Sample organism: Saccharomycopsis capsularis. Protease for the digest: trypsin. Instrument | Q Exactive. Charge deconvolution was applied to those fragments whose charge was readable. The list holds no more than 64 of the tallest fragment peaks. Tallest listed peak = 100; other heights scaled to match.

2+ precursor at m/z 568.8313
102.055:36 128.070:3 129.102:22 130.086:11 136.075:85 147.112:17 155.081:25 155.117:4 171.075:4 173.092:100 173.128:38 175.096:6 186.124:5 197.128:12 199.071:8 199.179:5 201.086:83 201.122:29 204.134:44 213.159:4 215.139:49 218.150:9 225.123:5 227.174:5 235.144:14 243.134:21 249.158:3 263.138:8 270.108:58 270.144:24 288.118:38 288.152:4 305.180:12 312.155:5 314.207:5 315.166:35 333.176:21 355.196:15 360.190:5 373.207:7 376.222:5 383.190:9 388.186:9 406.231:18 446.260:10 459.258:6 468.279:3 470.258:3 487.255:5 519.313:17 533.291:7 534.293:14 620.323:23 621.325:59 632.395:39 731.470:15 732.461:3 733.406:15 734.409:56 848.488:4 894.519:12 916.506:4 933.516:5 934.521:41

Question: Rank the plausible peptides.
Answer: ELYVLLTSAK, probability 0.99

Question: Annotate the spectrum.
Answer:
mz,ion
147.112,y1
218.150,y2
305.180,y3
406.231,y4
519.313,y5
632.395,y6
731.470,y7
894.519,y8
243.134,b2
129.102,y1-18
130.086,y1-17
201.122,y2-17
288.152,y3-17
225.123,b2-18
388.186,b3-18
487.255,b4-18
102.055,a1
215.139,a2
373.207,int LTSA
376.222,int LYV
136.075,immonium Y

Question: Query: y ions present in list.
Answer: y1, y2, y3, y4, y5, y6, y7 and y8.

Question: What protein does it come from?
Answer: PCI domain-containing protein (DASC09_000900, A0AAV5QEC5, Saccharomycopsis crataegensis), residues 130 to 139.